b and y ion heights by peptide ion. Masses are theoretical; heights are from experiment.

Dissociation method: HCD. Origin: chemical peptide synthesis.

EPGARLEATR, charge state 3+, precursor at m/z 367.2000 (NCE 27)
> 138.587/1 "y2^2+"
> 174.106/1 "y3^2+"
> 175.119/4 "y1"
> 227.103/1 "b2"
> 238.627/1 "y4^2+"
> 276.167/3 "y2"
> 284.124/1 "b3"
> 295.169/1 "y5^2+"
> 312.677/1 "b6^2+"
> 347.204/12 "y3"
> 373.219/8 "y6^2+"
> 408.738/6 "y7^2+"
> 437.249/100 "y8^2+"
> 476.246/6 "y4"
> 485.775/3 "y9^2+"
> 589.330/3 "y5"
> 624.346/1 "b6"

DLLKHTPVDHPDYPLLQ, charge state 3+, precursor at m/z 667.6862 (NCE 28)
> 147.076/78 "y1"
> 229.118/5 "b2"
> 260.160/32 "y2"
> 342.202/3 "b3"
> 470.297/2 "y4"
> 578.809/3 "b10^2+"
> 607.356/1 "b5"
> 627.336/1 "b11^2+"
> 684.849/11 "b12^2+"
> 708.404/6 "b6"
> 748.388/1 "y6"
> 766.381/45 "y13^2+"
> 814.907/15 "b14^2+"
> 871.449/100 "b15^2+"
> 927.991/55 "b16^2+"
> 1019.552/3 "b9"
> 1156.611/5 "b10"
> 1368.691/1 "b12"

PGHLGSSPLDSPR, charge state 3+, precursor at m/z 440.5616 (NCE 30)
> 155.081/2 "b2"
> 175.119/6 "y1"
> 203.116/1 "b4^2+"
> 231.627/5 "b5^2+"
> 272.172/12 "y2"
> 275.143/4 "b6^2+"
> 292.140/16 "b3"
> 318.659/6 "b7^2+"
> 342.687/53 "y6^2+"
> 359.204/47 "y3"
> 367.185/12 "b8^2+"
> 386.203/3 "y7^2+"
> 405.224/8 "b4"
> 462.246/8 "b5"
> 474.231/100 "y4"
> 481.241/2 "b10^2+"
> 549.278/8 "b6"
> 573.283/2 "b12^2+"
> 587.315/47 "y5"
> 636.310/33 "b7"
> 684.367/33 "y6"
> 771.400/2 "y7"
> 915.453/2 "y9"

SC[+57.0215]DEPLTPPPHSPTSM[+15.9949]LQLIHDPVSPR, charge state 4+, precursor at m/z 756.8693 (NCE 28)
> 175.119/6 "y1"
> 248.070/41 "b2"
> 272.172/3 "y2"
> 359.204/4 "y3"
> 363.097/44 "b3"
> 404.209/16 "y7^2+"
> 460.751/3 "y8^2+"
> 492.139/23 "b4"
> 555.325/55 "y5"
> 569.635/2 "y15^3+"
> 589.192/2 "b5"
> 637.864/2 "y11^2+"
> 644.332/4 "y17^3+"
> 670.352/12 "y6"
> 676.683/11 "y18^3+"
> 702.276/2 "b6"
> 709.034/31 "y19^3+"
> 711.382/2 "y12^2+"
> 741.384/100 "y20^3+"
> 775.067/10 "y21^3+"
> 803.324/7 "b7"
> 807.411/25 "y7"
> 845.113/20 "y23^3+"
> 853.948/6 "y15^2+"
> 897.464/8 "y16^2+"
> 920.495/10 "y8"
> 926.469/3 "y25^3+"
> 965.994/3 "y17^2+"
> 1014.520/12 "y18^2+"
> 1033.579/4 "y9"
> 1063.047/9 "y19^2+"
> 1111.573/19 "y20^2+"

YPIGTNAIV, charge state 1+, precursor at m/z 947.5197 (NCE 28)
> 231.170/3 "y2"
> 261.123/30 "b2"
> 374.207/16 "b3"
> 431.229/16 "b4"
> 532.277/27 "b5"
> 574.320/8 "y6"
> 646.320/31 "b6"
> 687.404/3 "y7"
> 717.357/100 "b7"
> 784.456/42 "y8"
> 830.441/96 "b8"

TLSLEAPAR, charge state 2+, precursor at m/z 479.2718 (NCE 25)
> 175.119/1 "y1"
> 215.139/38 "b2"
> 246.156/1 "y2"
> 272.148/1 "y5^2+"
> 302.171/10 "b3"
> 328.690/1 "y6^2+"
> 343.209/8 "y3"
> 372.206/3 "y7^2+"
> 414.246/19 "y4"
> 415.255/3 "b4"
> 428.748/2 "y8^2+"
> 543.289/32 "y5"
> 544.298/7 "b5"
> 615.335/1 "b6"
> 656.373/15 "y6"
> 743.405/100 "y7"
> 856.489/1 "y8"

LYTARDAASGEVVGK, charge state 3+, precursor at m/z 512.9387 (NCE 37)
> 147.113/25 "y1"
> 204.134/100 "y2"
> 277.155/11 "b2"
> 303.203/47 "y3"
> 378.202/1 "b3"
> 402.271/13 "y4"
> 531.314/3 "y5"
> 544.788/1 "y11^2+"
> 580.307/7 "y12^2+"
> 588.335/9 "y6"
> 630.831/47 "y13^2+"
> 675.367/11 "y7"
> 712.362/21 "y14^2+"
> 720.367/3 "b6"
> 746.404/4 "y8"
> 791.405/4 "b7"
> 817.441/1 "y9"
> 862.442/4 "b8"
> 932.468/4 "y10"
> 1006.495/1 "b10"
> 1135.538/3 "b11"

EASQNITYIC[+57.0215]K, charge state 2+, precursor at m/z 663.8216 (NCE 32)
> 147.113/15 "y1"
> 201.087/18 "b2"
> 288.119/3 "b3"
> 307.143/100 "y2"
> 399.215/1 "y6^2+"
> 416.178/2 "b4"
> 420.228/42 "y3"
> 520.266/1 "y8^2+"
> 530.221/4 "b5"
> 563.782/1 "y9^2+"
> 583.291/40 "y4"
> 599.300/1 "y10^2+"
> 643.305/3 "b6"
> 684.339/91 "y5"
> 744.352/1 "b7"
> 797.423/30 "y6"
> 907.416/1 "b8"
> 911.466/47 "y7"
> 1020.500/1 "b9"
> 1039.524/7 "y8"
> 1126.556/17 "y9"
> 1197.593/1 "y10"

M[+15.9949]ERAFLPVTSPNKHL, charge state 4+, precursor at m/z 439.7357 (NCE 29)
> 132.102/12 "y1"
> 217.097/2 "b3^2+"
> 252.615/3 "b4^2+"
> 269.161/21 "y2"
> 304.679/14 "y5^2+"
> 326.150/8 "b5^2+"
> 331.522/44 "y9^3+"
> 348.195/7 "y6^2+"
> 382.692/5 "b6^2+"
> 397.256/4 "y3"
> 398.719/11 "y7^2+"
> 433.186/3 "b3"
> 448.253/15 "y8^2+"
> 496.780/100 "y9^2+"
> 504.223/16 "b4"
> 511.299/4 "y4"
> 536.967/2 "y14^3+"
> 553.322/4 "y10^2+"
> 608.352/29 "y5"
> 651.292/93 "b5"
> 695.383/14 "y6"
> 764.376/21 "b6"
> 796.431/35 "y7"
> 895.500/7 "y8"

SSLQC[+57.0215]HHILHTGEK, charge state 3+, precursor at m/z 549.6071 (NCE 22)
> 147.113/11 "y1"
> 175.071/15 "b2"
> 425.685/6 "b7^2+"
> 467.759/12 "y8^2+"
> 482.227/7 "b8^2+"
> 536.288/12 "y9^2+"
> 538.769/6 "b9^2+"
> 571.283/6 "y5"
> 607.298/5 "b10^2+"
> 616.304/40 "y10^2+"
> 680.333/51 "y11^2+"
> 684.367/12 "y6"
> 736.875/100 "y12^2+"
> 750.854/23 "b13^2+"
> 780.391/16 "y13^2+"

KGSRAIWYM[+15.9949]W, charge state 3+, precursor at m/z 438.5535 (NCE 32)
> 137.081/9 "b3^2+"
> 205.097/88 "y1"
> 307.193/17 "b6^2+"
> 352.133/8 "y2"
> 400.232/71 "b7^2+"
> 429.257/7 "b4"
> 481.764/100 "b8^2+"
> 500.294/15 "b5"
> 555.282/8 "b9^2+"
> 593.279/4 "y9^2+"
> 613.378/50 "b6"
> 799.457/92 "b7"
> 962.521/43 "b8"

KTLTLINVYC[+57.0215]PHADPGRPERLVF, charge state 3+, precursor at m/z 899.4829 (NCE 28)
> 166.086/8 "y1"
> 230.150/5 "b2"
> 343.234/4 "b3"
> 444.282/4 "b4"
> 535.809/100 "y9^2+"
> 557.366/11 "b5"
> 670.450/6 "b6"
> 745.897/11 "y13^2+"
> 825.912/9 "y14^2+"
> 907.444/22 "y15^2+"
> 956.978/11 "y16^2+"
> 1013.999/40 "y17^2+"
> 1070.611/69 "y9"
> 1127.083/18 "y19^2+"
> 1177.607/18 "y20^2+"
> 1234.149/10 "y21^2+"
> 1284.673/10 "y22^2+"